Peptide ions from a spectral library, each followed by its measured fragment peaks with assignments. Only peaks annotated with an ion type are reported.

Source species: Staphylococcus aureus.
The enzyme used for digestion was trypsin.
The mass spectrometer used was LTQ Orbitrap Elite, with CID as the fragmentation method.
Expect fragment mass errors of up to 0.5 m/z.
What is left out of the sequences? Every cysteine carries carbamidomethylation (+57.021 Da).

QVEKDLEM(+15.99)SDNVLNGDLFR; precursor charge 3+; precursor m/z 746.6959
```
322.22(3) = y2
435.40(5) = y3
550.43(7) = y4
587.51(9) = b10-H2O(2+)
596.32(8) = b10(2+)
607.38(24) = y5
608.36(4) = y5 M+1
653.14(18) = b11(2+)
694.10(74) = b12-H2O(2+)
696.45(4) = b6-NH3
702.98(100) = b12(2+)
713.37(6) = b6
721.43(70) = y6
722.56(14) = y6 M+1
807.57(13) = b14-H2O(2+)
816.67(19) = b14(2+)
820.03(6) = y14(2+)
834.50(94) = y7
835.60(23) = y7 M+1
842.57(3) = b7
902.45(5) = b16(2+)
933.68(8) = y8
934.76(4) = y8 M+1
958.97(9) = b17(2+)
1006.29(10) = y17(2+)
1032.83(21) = b18(2+)
1047.70(10) = y9
```
Reliability: 99%

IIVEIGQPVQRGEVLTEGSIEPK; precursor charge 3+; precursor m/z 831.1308
```
373.27(6) = y3
455.27(10) = b4
568.44(10) = b5
573.44(4) = y5
630.43(13) = y6
631.43(6) = y6 M+1
710.55(16) = b13(2+)
753.50(12) = b7
754.60(7) = b7 M+1
755.85(12) = y21(3+)
759.76(32) = b14(2+)
816.69(27) = b15(2+)
821.79(10) = y15(2+)
860.55(27) = y8
861.57(9) = y8 M+1
867.16(11) = b16(2+)
870.18(62) = y16(2+)
922.66(11) = b17-H2O(2+)
931.82(13) = b17(2+)
934.21(12) = y17(2+)
960.20(6) = b18(2+)
962.84(100) = y18(2+)
973.62(19) = y9
974.64(8) = y9 M+1
1019.30(27) = y19(2+)
1051.33(30) = b20-H2O(2+)
1060.47(51) = b20(2+)
1072.60(6) = y10
1083.90(42) = y20(2+)
1133.40(73) = y21(2+)
1258.73(4) = y12
```
Reliability: 99%